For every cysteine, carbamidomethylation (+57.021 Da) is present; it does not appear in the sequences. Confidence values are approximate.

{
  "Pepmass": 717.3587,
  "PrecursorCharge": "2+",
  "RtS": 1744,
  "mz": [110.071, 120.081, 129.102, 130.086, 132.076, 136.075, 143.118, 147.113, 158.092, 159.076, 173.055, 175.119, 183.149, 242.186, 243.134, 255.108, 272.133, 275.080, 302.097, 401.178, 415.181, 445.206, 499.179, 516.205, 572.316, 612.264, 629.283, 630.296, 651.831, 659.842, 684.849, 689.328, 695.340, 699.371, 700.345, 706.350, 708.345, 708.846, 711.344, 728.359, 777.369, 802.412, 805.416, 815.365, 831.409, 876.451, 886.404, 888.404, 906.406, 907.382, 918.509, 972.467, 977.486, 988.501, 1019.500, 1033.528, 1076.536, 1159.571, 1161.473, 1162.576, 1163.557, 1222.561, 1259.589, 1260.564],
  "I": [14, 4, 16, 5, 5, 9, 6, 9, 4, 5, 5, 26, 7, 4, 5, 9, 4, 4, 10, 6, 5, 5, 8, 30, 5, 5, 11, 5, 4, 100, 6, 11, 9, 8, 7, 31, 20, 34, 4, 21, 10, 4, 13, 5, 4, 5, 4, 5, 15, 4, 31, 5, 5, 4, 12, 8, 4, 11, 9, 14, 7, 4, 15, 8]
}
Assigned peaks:
  175.119 y1
  706.350 y6
  805.416 y7
  918.509 y8
  1033.528 y9
  1162.576 y10
  659.842 y11++
  272.133 b2
  401.178 b3
  516.205 b4
  629.283 b5
  728.359 b6
  972.467 b8
  1259.589 b11
  630.296 b11++
  158.092 y1-NH3
  445.206 y4-NH3
  689.328 y6-NH3
  255.108 b2-NH3
  499.179 b4-NH3
  612.264 b5-NH3
  708.345 prec-H2O++
  708.846 prec-NH3++
  159.076 int(TG)
  120.081 F immonium
Call: DREDIVPFTGER
Estimated confidence: 0.99
Mods: none
Elemental formula: C61H96N18O22
Precursor mass error: +5.7 ppm
Matched intensity: 61%
Backbone bonds with an ion: 8 of 11
Measured neutral mass: 1432.703 Da
Stretches of unproven order: P7-F8, T9-E11

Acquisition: Species sampled: Scophthalmus maximus. Sample conditions: material: liver lipid droplets; time: 48 hours post-injection; treatment: PBS injection (control). Enzyme used for proteolysis: trypsin. Mass spectrometer Q Exactive HF, fragmentation HCD.